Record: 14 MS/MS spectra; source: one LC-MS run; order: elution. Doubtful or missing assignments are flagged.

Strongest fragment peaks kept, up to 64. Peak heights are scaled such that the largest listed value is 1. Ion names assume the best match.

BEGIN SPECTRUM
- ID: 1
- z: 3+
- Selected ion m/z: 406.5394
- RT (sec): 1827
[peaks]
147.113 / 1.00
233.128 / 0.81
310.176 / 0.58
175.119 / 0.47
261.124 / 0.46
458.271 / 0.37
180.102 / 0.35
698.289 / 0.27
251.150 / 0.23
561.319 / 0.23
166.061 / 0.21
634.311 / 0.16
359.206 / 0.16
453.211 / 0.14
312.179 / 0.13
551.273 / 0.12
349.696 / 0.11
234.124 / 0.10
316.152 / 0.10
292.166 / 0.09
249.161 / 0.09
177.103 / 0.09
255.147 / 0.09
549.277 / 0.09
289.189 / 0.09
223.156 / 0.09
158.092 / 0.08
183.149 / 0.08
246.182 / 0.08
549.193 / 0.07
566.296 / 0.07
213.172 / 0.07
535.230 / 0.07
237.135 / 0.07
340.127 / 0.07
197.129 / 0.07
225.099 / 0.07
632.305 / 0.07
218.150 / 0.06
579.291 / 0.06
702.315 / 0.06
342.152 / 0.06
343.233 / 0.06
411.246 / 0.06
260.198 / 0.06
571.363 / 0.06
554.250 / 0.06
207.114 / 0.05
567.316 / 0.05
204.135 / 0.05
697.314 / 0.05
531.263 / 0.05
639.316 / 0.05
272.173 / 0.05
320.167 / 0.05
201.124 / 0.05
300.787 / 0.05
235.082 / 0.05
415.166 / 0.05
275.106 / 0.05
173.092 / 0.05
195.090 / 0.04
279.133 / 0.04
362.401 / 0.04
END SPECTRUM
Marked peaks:
mz,ion
175.119,y1+ +R
272.173,y2+ +P
359.206,y3+ +S
180.102,y3++
458.271,y4+ +V
571.363,y5+ +L
195.090,b2+ +GH
549.193,b5+ +HGC[Carbamidomethyl]
275.106,b5++
158.092,y1-NH3+
255.147,y2-NH3+
Leading candidate: GHHGC[Carbamidomethyl]PLVSPR picked at isotope +1 99%
Mods: carbamidomethylation on C5
Protein: Abhydrolase domain containing 15 (Abhd15, A0ABK0LZK2)

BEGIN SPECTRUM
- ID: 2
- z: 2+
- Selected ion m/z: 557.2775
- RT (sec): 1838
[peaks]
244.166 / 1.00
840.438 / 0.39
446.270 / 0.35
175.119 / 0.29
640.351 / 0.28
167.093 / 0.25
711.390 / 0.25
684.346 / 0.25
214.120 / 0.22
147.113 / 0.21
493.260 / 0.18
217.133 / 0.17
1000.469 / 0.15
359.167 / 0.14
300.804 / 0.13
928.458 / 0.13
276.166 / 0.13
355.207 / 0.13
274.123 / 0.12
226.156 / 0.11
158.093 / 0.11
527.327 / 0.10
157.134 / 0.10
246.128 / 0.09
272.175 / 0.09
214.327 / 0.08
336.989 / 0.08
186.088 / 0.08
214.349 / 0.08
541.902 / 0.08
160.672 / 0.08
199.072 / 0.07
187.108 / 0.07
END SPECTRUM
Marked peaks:
mz,ion
175.119,y1+ +R
276.166,y2+ +T
446.270,y4+ +GI
640.351,y5+ +H[Carbamidomethyl]
711.390,y6+ +A
840.438,y7+ +E
1000.469,y8+ +C[Carbamidomethyl]
274.123,b2+ +LC[Carbamidomethyl]
158.093,y1-NH3+
246.128,a2+
Leading candidate: LC[Carbamidomethyl]EAH[Carbamidomethyl]GITR 75%; something else 25%

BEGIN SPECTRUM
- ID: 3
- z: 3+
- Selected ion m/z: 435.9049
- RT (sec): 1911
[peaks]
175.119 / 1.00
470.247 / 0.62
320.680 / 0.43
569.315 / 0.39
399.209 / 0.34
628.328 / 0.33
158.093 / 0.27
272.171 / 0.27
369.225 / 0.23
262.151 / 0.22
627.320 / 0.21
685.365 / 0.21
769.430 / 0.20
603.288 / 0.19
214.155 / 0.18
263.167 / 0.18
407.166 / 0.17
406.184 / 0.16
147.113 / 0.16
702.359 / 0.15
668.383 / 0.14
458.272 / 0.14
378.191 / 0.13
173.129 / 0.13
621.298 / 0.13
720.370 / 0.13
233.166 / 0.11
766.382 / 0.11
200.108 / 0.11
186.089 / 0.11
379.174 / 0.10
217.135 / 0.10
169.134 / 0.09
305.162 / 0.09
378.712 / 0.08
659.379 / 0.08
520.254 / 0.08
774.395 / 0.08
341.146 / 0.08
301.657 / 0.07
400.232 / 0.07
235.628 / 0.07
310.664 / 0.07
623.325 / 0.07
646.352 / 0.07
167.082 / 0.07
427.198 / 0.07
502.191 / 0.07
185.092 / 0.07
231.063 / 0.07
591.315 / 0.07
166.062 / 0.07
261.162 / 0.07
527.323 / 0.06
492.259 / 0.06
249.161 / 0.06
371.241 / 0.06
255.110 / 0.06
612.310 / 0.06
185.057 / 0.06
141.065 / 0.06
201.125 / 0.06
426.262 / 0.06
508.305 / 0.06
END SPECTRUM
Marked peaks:
mz,ion
175.119,y1+ +R
262.151,y2+ +S
399.209,y3+ +H
200.108,y3++
470.247,y4+ +A
235.628,y4++
569.315,y5+ +V
668.383,y6+ +V
769.430,y7+ +T
186.089,b2+ +QG
406.184,b4-H2O+
407.166,b4-NH3+
520.254,b5-NH3+
621.298,b6-NH3+
310.664,b6-H2O++
720.370,b7-NH3+
158.093,a2+
173.129,int(TV-CO)
201.125,int(TV)
Leading candidate: QGTHITVVAHSR 99%
Mods: none
Protein: Pyruvate dehydrogenase E1 component subunit beta, mitochondrial (Pdhb, P49432)

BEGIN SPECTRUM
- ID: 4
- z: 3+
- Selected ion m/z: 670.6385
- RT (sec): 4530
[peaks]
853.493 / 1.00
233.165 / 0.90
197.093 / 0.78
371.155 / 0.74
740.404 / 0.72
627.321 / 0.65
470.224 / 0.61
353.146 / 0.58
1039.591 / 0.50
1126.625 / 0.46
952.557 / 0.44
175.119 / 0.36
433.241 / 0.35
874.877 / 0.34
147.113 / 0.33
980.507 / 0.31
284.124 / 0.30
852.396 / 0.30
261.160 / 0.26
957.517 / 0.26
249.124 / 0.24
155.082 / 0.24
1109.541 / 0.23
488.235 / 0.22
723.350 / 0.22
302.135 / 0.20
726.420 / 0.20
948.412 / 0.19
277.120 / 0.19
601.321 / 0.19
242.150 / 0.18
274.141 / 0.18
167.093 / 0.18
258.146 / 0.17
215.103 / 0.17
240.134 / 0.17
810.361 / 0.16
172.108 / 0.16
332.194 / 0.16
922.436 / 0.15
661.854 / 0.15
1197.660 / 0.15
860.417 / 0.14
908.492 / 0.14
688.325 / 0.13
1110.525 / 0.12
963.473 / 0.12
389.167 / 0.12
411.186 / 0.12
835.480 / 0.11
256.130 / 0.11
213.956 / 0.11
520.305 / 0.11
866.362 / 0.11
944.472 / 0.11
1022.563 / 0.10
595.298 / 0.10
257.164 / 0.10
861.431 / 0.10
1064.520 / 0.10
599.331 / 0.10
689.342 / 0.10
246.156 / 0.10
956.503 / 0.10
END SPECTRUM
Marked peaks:
mz,ion
175.119,y1+ +R
595.298,y4+ +FC[Carbamidomethyl]I
723.350,y5+ +Q
852.396,y6+ +E
980.507,y7+ +K
1109.541,y8+ +E
688.325,y10++ +EH
810.361,y12++ +ED
874.877,y13++ +E
948.412,y14++ +F
261.160,b2+ +LF
963.473,y7-NH3+
866.362,y13-NH3++
233.165,a2+
Leading candidate: LFEEDEHEKEQFC[Carbamidomethyl]IR picked at isotope +1 99%
Mods: carbamidomethylation on C13

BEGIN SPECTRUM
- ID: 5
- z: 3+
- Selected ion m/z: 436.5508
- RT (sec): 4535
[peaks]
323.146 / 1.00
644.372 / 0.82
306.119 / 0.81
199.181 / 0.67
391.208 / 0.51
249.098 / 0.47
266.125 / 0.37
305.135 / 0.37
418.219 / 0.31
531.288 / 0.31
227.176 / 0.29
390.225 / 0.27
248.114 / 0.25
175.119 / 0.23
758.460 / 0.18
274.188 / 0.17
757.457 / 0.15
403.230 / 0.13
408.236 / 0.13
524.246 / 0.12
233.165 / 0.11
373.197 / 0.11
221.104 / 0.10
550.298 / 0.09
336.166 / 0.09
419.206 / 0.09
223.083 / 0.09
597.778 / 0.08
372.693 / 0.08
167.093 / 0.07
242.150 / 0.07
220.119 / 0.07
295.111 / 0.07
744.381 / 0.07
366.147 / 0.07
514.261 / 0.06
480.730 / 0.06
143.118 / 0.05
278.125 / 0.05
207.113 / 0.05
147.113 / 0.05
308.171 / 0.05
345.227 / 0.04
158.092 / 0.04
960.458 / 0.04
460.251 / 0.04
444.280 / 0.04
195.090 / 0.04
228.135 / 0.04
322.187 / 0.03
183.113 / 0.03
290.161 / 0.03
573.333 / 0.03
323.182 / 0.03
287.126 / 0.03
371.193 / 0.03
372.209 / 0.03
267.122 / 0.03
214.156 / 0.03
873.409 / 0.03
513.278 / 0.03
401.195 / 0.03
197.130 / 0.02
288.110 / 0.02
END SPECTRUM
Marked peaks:
mz,ion
175.119,y1+ +R
322.187,y2+ +F
550.298,y4+ +DI
744.381,y5+ +H[Carbamidomethyl]
372.693,y5++
960.458,y7+ +SE
480.730,y7++
524.246,y8++ +S
597.778,y9++ +F
158.092,y1-NH3+
233.165,a2+
Leading candidate: IFSSEH[Carbamidomethyl]DIFR 40%; something else 60%

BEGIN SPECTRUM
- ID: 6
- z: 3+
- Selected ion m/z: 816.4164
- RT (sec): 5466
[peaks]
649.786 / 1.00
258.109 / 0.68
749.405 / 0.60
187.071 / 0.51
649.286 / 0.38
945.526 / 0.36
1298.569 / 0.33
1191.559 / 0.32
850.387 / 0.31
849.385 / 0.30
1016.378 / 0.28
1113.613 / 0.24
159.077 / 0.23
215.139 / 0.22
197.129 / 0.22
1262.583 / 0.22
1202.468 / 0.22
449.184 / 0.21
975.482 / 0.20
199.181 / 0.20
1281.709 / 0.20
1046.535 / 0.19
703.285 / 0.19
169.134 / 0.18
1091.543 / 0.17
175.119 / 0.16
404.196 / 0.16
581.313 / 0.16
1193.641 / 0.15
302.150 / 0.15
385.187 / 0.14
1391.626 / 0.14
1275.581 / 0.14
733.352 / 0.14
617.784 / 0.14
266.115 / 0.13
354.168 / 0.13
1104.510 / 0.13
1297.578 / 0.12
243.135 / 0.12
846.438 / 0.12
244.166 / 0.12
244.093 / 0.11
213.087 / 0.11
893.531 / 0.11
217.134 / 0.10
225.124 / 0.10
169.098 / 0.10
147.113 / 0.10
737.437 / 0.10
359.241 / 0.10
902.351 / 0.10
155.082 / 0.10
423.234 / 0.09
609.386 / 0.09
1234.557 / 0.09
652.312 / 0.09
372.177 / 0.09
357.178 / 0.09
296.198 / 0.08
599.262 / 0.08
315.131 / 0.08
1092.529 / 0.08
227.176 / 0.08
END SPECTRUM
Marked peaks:
mz,ion
175.119,y1+ +R
359.241,y3+ +AL
609.386,y5+ +HI
737.437,y6+ +Q
893.531,y8+ +GV
1193.641,y12+
1091.543,b9+
Leading candidate: KSQIQEYVDYN[Deamidated]GGAGVQHIALR 70%; something else 30%

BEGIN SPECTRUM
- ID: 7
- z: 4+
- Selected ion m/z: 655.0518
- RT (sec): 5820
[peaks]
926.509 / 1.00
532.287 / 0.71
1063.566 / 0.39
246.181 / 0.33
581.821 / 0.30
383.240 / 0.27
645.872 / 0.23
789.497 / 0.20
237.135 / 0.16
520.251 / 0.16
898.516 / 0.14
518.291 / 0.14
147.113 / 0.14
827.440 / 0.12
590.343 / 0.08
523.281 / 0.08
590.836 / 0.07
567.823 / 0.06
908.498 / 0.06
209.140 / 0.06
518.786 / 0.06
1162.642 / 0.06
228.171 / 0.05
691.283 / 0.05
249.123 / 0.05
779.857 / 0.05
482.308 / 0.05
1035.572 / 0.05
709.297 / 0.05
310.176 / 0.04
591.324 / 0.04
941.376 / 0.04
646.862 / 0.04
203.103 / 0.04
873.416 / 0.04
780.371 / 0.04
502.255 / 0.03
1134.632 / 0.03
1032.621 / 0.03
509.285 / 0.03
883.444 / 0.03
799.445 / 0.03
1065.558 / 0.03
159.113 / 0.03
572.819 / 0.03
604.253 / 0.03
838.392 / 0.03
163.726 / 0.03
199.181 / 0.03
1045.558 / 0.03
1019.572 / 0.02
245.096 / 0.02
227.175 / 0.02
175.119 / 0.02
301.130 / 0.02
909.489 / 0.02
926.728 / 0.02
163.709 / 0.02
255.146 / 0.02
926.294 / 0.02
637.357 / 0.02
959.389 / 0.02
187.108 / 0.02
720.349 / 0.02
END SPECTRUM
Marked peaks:
mz,ion
147.113,y1+ +K
310.176,y2+ +Y
883.444,y7+
779.857,y13++
520.251,y13+++
301.130,b2+ +HY
709.297,b6+
959.389,b8+ +YS
604.253,b5-H2O+
691.283,b6-H2O+
941.376,b8-H2O+
Leading candidate: HYGYTSYSVSDSEKEIM[Oxidation]AEIYK picked at isotope +1 90%
Mods: oxidation on M17
Protein: Cathepsin B (Ctsb, P00787)

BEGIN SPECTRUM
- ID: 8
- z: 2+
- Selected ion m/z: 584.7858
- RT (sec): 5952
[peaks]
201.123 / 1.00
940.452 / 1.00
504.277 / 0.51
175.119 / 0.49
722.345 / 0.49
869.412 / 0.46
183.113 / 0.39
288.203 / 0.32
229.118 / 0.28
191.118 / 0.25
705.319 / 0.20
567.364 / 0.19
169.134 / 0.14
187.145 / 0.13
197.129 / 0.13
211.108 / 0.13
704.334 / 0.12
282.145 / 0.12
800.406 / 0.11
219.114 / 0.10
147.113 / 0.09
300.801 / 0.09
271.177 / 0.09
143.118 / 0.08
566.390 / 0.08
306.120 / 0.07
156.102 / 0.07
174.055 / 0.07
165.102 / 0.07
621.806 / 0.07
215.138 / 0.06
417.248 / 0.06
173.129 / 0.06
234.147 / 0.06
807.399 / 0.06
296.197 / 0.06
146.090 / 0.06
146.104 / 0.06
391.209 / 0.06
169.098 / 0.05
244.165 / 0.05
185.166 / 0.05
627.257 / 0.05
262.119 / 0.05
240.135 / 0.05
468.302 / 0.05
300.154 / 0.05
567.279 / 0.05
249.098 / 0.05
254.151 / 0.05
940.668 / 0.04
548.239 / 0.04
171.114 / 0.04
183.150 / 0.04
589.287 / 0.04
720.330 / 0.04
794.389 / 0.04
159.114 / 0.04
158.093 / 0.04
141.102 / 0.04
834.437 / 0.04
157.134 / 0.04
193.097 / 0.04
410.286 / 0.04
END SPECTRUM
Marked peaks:
mz,ion
175.119,y1+ +R
288.203,y2+ +L
417.248,y3+ +E
504.277,y4+ +S
722.345,y5+ +W[Dioxidation]
869.412,y6+ +F
940.452,y7+ +A
229.118,b2+ +EV
300.154,b3+ +A
158.093,y1-NH3+
271.177,y2-NH3+
704.334,y5-H2O+
705.319,y5-NH3+
211.108,b2-H2O+
282.145,b3-H2O+
201.123,a2+
143.118,int(VA-CO)
171.114,int(VA)
191.118,int(AF-CO)
219.114,int(AF)
548.239,int(W[Dioxidation]SEL)
Leading candidate: EVAFW[Dioxidation]SELR 90%
Mods: dioxidation on W5
Protein: Carboxylesterase 1D (Ces1d, P16303)

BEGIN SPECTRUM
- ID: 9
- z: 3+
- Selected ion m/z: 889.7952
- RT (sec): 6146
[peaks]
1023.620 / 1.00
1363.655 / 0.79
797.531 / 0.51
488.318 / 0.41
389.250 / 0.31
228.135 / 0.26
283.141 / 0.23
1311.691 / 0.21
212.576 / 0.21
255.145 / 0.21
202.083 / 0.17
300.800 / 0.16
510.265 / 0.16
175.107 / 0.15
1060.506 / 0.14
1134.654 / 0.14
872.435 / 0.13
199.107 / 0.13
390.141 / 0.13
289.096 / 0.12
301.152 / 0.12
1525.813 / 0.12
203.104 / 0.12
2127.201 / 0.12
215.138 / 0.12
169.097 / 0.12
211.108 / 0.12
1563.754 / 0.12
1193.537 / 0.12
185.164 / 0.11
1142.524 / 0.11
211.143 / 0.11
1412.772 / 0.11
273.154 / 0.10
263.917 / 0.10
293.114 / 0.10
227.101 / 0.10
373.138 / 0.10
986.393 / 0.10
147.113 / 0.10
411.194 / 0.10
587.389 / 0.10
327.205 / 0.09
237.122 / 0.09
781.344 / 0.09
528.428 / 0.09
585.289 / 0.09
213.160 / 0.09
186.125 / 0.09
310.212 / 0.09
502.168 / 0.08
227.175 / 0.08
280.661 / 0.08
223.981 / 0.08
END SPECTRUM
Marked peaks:
mz,ion
147.113,y1+ +K
389.250,y3+ +K[Carbamidomethyl]G
488.318,y4+ +V
587.389,y5+ +V
797.531,y7+ +PL
1023.620,y9+ +PE
1311.691,y11+ +C[Carbamidomethyl]Q
1412.772,y12+ +T
1525.813,y13+ +L
202.083,b3+ +GGS
301.152,b4+ +V
1142.524,b11+
186.125,y2-H2O+
1134.654,y10-NH3+
283.141,b4-H2O+
411.194,b5-H2O+
510.265,b6-H2O+
273.154,a4+
185.164,int(VL-CO)
199.107,int(PE-CO)
211.143,int(PL)
213.160,int(VL)
215.138,int(LT)
227.101,int(PE)
228.135,int(VQ)
289.096,int(C[Carbamidomethyl]Q)
310.212,int(PLV)
327.205,int(VQV)
373.138,int(EDQ)
Leading candidate: GGSVQVLEDQELTC[Carbamidomethyl]QPEPLVVK[Carbamidomethyl]GK 40%; something else 60%

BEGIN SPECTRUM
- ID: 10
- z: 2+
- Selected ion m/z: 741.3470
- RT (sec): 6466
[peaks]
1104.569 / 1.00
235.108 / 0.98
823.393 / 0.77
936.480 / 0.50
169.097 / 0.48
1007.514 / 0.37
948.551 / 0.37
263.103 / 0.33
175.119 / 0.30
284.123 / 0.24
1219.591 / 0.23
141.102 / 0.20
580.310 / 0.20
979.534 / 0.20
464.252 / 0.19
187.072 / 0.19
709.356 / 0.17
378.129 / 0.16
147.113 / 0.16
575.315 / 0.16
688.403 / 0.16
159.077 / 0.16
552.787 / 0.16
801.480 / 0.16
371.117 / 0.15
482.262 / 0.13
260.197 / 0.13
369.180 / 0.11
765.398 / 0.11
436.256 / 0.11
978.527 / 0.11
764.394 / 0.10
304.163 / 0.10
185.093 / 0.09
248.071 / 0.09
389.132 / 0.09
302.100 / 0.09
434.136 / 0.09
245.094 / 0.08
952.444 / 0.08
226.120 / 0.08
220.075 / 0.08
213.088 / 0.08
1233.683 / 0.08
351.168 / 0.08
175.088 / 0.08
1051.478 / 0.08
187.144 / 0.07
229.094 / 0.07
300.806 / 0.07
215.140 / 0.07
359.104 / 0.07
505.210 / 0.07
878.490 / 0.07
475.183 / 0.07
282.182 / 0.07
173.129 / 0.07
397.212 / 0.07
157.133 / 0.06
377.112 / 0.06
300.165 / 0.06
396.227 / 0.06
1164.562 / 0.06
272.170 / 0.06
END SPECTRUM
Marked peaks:
mz,ion
175.119,y1+ +R
304.163,y2+ +Q[Deamidated]
580.310,y4+ +YI
709.356,y5+ +E
823.393,y6+ +N
936.480,y7+ +I
1007.514,y8+ +A
1104.569,y9+ +P
552.787,y9++
1219.591,y10+ +D
263.103,b2+ +DF
378.129,b3+ +D
475.183,b4+ +P
245.094,b2-H2O+
235.108,a2+
141.102,int(PA-CO)
169.097,int(PA)
185.093,int(DP-CO)
213.088,int(DP)
282.182,int(PAI)
284.123,int(DPA)
396.227,int(PAIN)
397.212,int(DPAI)
Leading candidate: DFDPAINEYIQ[Deamidated]R 99%
Mods: deamidation on Q11
Protein: Fructose-1,6-bisphosphatase 1 (Fbp1, P19112)

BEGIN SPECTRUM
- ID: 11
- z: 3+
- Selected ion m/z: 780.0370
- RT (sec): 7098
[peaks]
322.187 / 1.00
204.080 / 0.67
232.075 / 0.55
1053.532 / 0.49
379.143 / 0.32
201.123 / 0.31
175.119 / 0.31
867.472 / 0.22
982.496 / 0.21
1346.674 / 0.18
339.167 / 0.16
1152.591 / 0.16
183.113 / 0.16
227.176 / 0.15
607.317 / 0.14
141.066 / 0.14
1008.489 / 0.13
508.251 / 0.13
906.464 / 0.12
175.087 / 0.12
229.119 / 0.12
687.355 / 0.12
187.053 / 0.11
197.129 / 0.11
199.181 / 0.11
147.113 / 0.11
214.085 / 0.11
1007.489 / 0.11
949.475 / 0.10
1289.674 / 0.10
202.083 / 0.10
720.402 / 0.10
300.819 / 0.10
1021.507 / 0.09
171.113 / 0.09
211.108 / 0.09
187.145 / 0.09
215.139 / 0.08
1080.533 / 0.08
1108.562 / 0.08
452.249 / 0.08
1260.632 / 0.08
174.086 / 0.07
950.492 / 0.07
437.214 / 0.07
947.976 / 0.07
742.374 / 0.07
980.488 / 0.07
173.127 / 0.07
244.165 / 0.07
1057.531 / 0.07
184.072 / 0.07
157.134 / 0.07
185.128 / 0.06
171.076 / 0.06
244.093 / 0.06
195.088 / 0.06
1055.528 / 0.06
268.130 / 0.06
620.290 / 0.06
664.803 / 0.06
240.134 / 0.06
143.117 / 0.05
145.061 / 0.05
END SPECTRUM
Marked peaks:
mz,ion
175.119,y1+ +R
322.187,y2+ +F
437.214,y3+ +D
508.251,y4+ +A
607.317,y5+ +V
720.402,y6+ +L
867.472,y7+ +F
982.496,y8+ +D
1053.532,y9+ +A
1152.591,y10+ +V
1289.674,y11+ +H
1346.674,y12+ +G
742.374,y13++ +H
906.464,y17++
232.075,b2+ +C[Carbamidomethyl]A
379.143,b3+ +F
204.080,a2+
143.117,int(VA-CO)
145.061,int(GS)
157.134,int(LA-CO)
171.113,int(VA)
173.127,int(SL-CO)
183.113,int(SL-H2O)
185.128,int(LA)
195.088,int(HG)
201.123,int(SL)
Leading candidate: C[Carbamidomethyl]AFM[Oxidation]GSLAHGHVADFLVADFR picked at isotope +1 99%
Mods: carbamidomethylation on C1 and oxidation on M4
Protein: Ketohexokinase (Khk, Q02974)

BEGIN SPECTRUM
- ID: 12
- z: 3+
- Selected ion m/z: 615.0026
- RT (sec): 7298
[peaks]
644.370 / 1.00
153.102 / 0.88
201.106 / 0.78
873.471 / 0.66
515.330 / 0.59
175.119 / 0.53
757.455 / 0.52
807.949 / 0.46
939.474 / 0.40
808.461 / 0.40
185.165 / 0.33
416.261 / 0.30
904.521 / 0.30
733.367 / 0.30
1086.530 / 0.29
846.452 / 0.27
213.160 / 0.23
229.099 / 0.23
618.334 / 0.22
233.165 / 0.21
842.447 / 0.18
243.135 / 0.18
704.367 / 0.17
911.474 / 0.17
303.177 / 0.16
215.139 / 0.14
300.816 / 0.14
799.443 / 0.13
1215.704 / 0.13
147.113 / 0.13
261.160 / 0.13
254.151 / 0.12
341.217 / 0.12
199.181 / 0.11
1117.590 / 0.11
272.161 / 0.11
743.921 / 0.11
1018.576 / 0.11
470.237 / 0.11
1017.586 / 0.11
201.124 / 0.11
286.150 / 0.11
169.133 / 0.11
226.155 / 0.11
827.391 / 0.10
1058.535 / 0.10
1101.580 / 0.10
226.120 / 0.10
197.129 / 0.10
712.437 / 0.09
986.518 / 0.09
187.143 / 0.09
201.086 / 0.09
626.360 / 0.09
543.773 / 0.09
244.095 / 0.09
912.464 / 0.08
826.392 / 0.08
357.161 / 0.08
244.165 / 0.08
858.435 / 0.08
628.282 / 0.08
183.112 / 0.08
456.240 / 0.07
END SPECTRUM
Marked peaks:
mz,ion
175.119,y1+ +R
303.177,y2+ +Q
416.261,y3+ +I
515.330,y4+ +V
644.370,y5+ +E
757.455,y6+ +L
904.521,y7+ +F
1215.704,y10+ +PTL
743.921,y12++ +DR
807.949,y13++ +Q
873.471,y14++ +M
229.099,b2+ +PM
357.161,b3+ +Q
628.282,b5+ +DR
826.392,b7+ +PT
939.474,b8+ +L
470.237,b8++
1086.530,b9+ +F
543.773,b9++
286.150,y2-NH3+
626.360,y5-H2O+
799.443,y13-NH3++
201.106,a2+
911.474,a8+
185.165,int(VI-CO)
187.143,int(TL-CO)
197.129,int(TL-H2O)
213.160,int(VI)
215.139,int(TL)
233.165,int(LF-CO)
243.135,int(LE)
261.160,int(LF)
341.217,int(VIQ)
Leading candidate: PMQDRPTLFLEVIQR 99%
Mods: none
Protein: 4-hydroxyphenylpyruvate dioxygenase (Hpd, P32755)

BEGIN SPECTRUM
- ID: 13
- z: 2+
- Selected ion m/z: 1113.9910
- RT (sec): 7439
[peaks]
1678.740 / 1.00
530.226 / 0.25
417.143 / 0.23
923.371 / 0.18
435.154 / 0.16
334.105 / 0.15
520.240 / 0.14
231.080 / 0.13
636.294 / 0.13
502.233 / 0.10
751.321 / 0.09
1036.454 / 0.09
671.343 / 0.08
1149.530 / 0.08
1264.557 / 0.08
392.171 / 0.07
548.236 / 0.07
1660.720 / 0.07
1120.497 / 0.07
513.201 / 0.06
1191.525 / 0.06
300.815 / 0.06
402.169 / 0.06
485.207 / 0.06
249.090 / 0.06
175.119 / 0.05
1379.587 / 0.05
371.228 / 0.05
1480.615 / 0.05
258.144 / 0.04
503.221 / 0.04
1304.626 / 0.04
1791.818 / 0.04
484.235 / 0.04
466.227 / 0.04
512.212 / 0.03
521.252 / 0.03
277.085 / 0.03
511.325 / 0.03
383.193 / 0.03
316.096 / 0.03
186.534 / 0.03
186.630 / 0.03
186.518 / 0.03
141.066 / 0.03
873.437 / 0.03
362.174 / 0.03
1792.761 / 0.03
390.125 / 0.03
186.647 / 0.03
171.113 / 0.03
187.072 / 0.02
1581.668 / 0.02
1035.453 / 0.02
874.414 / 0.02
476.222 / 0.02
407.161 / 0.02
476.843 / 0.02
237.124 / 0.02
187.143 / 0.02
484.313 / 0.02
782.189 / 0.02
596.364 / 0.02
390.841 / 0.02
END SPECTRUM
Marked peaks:
mz,ion
175.119,y1+ +R
392.171,y3+ +GC[Carbamidomethyl]
636.294,y5+ +ML
751.321,y6+ +D
923.371,y8+ +GD
1036.454,y9+ +L
1149.530,y10+ +L
1264.557,y11+ +D
1379.587,y12+ +D
1581.668,y14+ +TT
1678.740,y15+ +P
1791.818,y16+ +L
187.072,b2+ +GE
334.105,b3+ +M[Oxidation]
435.154,b4+ +T
548.236,b5+ +L
1660.720,y15-H2O+
316.096,b3-H2O+
417.143,b4-H2O+
484.235,b5-CH4SO+
530.226,b5-H2O+
407.161,a4+
520.240,a5+
171.113,int(LG)
231.080,int(M[Oxidation]T-H2O)
249.090,int(M[Oxidation]T)
277.085,int(EM[Oxidation])
362.174,int(M[Oxidation]TL)
Leading candidate: GEM[Oxidation]TLPTTDDLLGDDMLGC[Carbamidomethyl]R picked at isotope +1 99%
Mods: oxidation on M3 and carbamidomethylation on C19
Protein: 60 kDa lysophospholipase (Aspg, O88202)

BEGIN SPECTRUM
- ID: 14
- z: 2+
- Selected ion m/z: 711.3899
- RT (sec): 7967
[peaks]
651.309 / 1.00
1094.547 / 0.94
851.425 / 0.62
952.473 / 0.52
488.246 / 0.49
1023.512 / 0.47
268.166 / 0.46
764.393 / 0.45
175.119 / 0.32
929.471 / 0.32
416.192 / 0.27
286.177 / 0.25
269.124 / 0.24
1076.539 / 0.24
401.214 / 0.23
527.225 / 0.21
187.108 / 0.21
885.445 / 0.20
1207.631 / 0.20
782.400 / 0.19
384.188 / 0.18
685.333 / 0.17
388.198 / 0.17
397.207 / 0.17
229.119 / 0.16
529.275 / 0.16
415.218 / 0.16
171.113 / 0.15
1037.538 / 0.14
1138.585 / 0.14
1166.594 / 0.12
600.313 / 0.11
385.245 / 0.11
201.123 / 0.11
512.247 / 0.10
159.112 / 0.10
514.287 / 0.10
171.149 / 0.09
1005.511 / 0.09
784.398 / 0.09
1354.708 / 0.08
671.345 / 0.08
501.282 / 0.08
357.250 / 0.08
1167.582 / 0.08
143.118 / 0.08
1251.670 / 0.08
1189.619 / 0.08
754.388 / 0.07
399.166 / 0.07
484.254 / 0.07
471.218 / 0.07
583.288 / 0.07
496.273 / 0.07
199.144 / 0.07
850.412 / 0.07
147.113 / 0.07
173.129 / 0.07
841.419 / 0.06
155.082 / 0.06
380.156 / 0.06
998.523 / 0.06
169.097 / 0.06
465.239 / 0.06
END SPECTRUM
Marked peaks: nothing assigned
Leading candidate: unknown

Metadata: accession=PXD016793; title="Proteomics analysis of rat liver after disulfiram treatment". The sample material stems from Rattus norvegicus. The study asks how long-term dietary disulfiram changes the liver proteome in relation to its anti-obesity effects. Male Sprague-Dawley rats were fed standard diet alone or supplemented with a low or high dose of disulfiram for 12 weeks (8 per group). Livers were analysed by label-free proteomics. Sample details: strain: Sprague-Dawley; material: liver; treatment: none (standard diet alone); dose: 0 mg/kg body weight; medium: standard diet; time: 12 weeks. Digestion of the proteins employed trypsin. MS2 spectra: HCD, acquired on Q Exactive.